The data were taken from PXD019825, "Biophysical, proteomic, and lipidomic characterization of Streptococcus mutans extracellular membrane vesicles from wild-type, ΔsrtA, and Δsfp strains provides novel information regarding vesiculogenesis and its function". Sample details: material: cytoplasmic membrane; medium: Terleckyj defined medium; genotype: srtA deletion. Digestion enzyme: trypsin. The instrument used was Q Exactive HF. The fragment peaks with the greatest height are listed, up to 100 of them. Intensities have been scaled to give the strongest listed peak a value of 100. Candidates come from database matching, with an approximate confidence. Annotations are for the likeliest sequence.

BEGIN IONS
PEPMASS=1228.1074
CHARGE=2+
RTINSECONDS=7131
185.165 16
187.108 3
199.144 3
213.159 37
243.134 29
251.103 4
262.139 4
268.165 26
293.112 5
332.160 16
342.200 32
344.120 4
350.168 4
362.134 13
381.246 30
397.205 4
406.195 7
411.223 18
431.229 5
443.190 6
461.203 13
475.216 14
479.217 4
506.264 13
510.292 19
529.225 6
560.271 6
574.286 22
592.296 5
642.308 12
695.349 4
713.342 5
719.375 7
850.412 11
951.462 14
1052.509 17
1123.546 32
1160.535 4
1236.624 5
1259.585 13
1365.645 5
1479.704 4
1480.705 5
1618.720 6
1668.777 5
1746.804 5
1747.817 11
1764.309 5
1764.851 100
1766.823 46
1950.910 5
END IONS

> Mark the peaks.
262.14 -> y2 +DK | 506.26 -> y4 +ML | 719.38 -> y6 +NV | 850.41 -> y7 +M | 951.46 -> y8 +T | 1052.51 -> y9 +T | 1123.55 -> y10 +A | 1236.62 -> y11 +I | 1479.70 -> y13 +NE | 1764.85 -> y16 +PST | 213.16 -> b2 +VL | 342.20 -> b3 +E | 592.30 -> b5 +YS | 1747.82 -> y16-NH3 | 574.29 -> b5-H2O | 185.17 -> a2 | 187.11 -> internal SV | 243.13 -> internal LE | 251.10 -> internal YS | 293.11 -> internal EY | 332.16 -> internal YSV-H2O | 350.17 -> internal YSV | 406.20 -> internal LEY | 529.23 -> internal PSTNE | 642.31 -> internal PSTNEI | 1480.71 -> y13 iso1

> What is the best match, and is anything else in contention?
VLEYSVPSTNEIATTMNVMLDK
ID confidence: confident, 98%
Also possible: none in contention

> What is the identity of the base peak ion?
It is y16 at m/z 1764.851: the last 16 residues (PSTNEIATTMNVMLDK), charge 1+.